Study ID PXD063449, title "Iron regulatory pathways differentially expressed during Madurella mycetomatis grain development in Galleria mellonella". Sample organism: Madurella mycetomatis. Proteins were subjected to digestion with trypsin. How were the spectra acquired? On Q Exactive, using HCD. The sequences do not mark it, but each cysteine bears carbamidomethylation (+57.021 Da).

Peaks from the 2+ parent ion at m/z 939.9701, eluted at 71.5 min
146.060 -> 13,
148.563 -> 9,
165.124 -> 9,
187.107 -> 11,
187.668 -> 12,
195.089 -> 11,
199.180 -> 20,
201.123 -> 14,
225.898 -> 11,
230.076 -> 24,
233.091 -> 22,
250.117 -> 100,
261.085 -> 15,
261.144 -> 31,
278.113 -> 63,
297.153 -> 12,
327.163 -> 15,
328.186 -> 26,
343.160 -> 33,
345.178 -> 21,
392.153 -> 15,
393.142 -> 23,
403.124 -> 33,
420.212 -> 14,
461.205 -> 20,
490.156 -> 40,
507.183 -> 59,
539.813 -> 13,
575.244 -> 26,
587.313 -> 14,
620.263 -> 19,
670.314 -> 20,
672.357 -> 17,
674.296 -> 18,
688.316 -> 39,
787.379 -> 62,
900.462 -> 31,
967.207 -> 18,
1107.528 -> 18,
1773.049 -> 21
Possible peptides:
1. NYNDIVLDDTKDVLIE (0.85)
Mods: none
Monoisotopic mass: 1877.9258 Da
Bond coverage: 5 of 15
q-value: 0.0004
Species: Madurella mycetomatis
Residues the ladder does not order: N1-Y2, V6-L14, I15-E16
Ion assignments:
mz,ion
250.117,a2
261.085,b2-NH3
261.144,y2
278.113,b2
327.163,internal-DTK-H2O
328.186,internal-DIV
343.160,internal-NDI
345.178,internal-DTK
392.153,b3
393.142,internal-YND
490.156,b4-NH3
507.183,b4
620.263,b5